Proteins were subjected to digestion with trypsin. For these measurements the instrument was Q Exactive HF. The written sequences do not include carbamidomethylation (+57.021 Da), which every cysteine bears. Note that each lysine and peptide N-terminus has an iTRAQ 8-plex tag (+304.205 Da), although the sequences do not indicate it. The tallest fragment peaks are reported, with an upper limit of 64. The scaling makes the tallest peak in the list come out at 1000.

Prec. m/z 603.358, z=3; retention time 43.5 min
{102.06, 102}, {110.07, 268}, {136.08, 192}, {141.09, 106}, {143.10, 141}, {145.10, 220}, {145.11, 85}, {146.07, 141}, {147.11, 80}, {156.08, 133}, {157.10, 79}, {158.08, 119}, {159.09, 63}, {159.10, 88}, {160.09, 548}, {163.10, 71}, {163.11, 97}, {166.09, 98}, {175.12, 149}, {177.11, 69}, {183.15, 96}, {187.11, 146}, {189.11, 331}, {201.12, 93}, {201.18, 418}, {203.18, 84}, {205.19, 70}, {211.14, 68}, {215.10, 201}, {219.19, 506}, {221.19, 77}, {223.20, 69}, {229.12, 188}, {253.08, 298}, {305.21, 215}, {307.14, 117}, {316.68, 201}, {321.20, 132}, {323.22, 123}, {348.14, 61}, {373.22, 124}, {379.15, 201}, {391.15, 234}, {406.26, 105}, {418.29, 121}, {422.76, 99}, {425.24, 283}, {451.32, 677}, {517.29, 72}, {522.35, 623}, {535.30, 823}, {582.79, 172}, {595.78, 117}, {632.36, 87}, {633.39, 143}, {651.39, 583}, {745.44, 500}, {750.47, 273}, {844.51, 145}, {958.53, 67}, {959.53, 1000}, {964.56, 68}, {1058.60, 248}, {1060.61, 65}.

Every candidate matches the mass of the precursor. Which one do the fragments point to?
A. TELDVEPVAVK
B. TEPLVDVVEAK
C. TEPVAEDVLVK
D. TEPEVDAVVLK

B: TEPLVDVVEAK. b and y ions matched to peaks: 3 for A, 12 for B, 4 for C and 4 for D.

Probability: 99%
Annotated peaks: 959.53 (b_6), 535.30 (b_2), 451.32 (y_1), 522.35 (y_2), 651.39 (y_3), 745.44 (b_4), 425.24 (internal PLVD), 750.47 (y_4), 1058.60 (b_7), 215.10 (internal VD), 229.12 (internal VE), 187.11 (internal VD-CO), 844.51 (b_5), 633.39 (y_3-H2O), 406.26 (b_1), 102.06 (Imm-E), 183.15 (internal PL-CO), 201.12 (internal VE-CO), 632.36 (b_3), 517.29 (b_2-H2O), 211.14 (internal PL), 964.56 (y_6)